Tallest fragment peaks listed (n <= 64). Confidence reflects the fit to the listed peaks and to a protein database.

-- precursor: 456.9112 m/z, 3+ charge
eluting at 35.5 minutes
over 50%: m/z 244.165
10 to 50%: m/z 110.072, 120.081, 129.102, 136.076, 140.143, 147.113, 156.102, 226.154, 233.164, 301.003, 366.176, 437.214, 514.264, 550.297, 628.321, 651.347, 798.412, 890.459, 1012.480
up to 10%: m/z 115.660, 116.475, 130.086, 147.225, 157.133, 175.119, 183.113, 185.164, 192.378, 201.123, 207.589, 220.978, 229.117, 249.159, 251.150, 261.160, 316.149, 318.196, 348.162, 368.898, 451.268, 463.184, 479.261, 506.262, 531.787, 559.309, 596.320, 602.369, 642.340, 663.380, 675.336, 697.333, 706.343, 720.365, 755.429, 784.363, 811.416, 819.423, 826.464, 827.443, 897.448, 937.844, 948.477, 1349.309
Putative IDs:
1. LDIHAIM[+15.9949]K[+72.0211]DPK (0.90)
Molecular formula: C60H101N15O19S
Cleavages seen: 9 of 10
Source protein: Apolipophorins (LOC113210405, A0A9C6UD72)
Residues: 833-843
Precursor neutral mass: 1367.712 Da
Identified fragments:
mz,ion
147.113,y1
244.165,y2
559.309,y4
706.343,y5
819.423,y6
890.459,y7
514.264,y8(2+)
628.321,y10(2+)
229.117,b2
479.261,b4
550.297,b5
663.380,b6
129.102,y1-H2O
130.086,y1-NH3
226.154,y2-H2O
642.340,y5-CH4SO
755.429,y6-CH4SO
826.464,y7-CH4SO
596.320,y10-CH4SO(2+)
201.123,a2
451.268,a4
366.176,internal DIH
437.214,internal DIHA
463.184,internal M[+15.9949]K[+72.0211]D
110.072,immonium H

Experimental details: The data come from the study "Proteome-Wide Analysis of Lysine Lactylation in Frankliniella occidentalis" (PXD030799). The sample was obtained from Frankliniella sp. BIOUG14947-G11. Survey of lysine lactylation across the proteome of the western flower thrips, a vector of plant viruses. Whole thrips proteins were digested and lactylated peptides were enriched with an anti-lactyllysine antibody; there are no experimental groups. Whole thrips ground in liquid nitrogen, urea lysis, TCA precipitation, trypsin digestion, anti-L-lactyllysine antibody immunoaffinity enrichment; nanoLC reversed-phase C18, 60 min gradient, Orbitrap data-dependent MS/MS (HCD). Sample details: material: whole insect; extract: anti-lactyllysine immunoaffinity enrichment. The sample was digested using trypsin. Acquired on Q Exactive HF with HCD.